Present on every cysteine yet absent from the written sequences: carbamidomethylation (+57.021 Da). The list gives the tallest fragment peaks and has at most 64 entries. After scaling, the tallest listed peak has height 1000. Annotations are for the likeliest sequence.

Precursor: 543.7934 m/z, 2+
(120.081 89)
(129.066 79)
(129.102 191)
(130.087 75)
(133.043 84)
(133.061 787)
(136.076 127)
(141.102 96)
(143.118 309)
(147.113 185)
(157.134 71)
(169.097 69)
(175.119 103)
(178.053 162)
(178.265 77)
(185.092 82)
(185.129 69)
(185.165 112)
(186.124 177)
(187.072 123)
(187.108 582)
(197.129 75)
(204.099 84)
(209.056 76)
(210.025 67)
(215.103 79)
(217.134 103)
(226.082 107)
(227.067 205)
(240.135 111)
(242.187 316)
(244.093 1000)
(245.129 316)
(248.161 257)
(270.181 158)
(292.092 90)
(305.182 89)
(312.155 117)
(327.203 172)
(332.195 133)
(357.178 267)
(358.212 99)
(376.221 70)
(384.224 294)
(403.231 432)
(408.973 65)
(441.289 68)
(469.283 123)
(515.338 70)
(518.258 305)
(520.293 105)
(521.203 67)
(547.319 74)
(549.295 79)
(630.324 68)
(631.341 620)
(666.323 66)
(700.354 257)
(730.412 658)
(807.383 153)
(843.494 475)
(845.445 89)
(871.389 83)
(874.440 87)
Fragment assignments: 147.113: y1 +K; 332.195: y3 +GQ; 403.231: y4 +A; 518.258: y5 +D; 631.341: y6 +I; 730.412: y7 +V; 843.494: y8 +L; 244.093: b2 +DQ; 357.178: b3 +L; 129.102: y1-H2O; 130.087: y1-NH3; 226.082: b2-H2O; 227.067: b2-NH3
Top candidate: DQLVIDAGQK
Posterior probability: 99%
Modifications: none
Chemical formula: C46H79N13O17
Precursor mass error: +0.5 ppm
Explained intensity: 39%
Cleavages seen: 7 of 9
Protein: N-acetyltransferase ESCO2 (Esco2, Q8CIB9)
Organism: Mus musculus

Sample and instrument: Derived from Mus musculus. Experimental condition: strain: EGFP-SSC cell line; material: spermatogonial stem cell lysate; treatment: H3K9me2 peptide bait; time: 48 h differentiation co-culture; extract: biotin-streptavidin peptide pull-down, on-bead digest. The proteins had been digested by trypsin. Measured on Orbitrap Fusion Lumos. These are deconvoluted peaks, so an ion of higher charge, the precursor included, can appear at its 1+ m/z.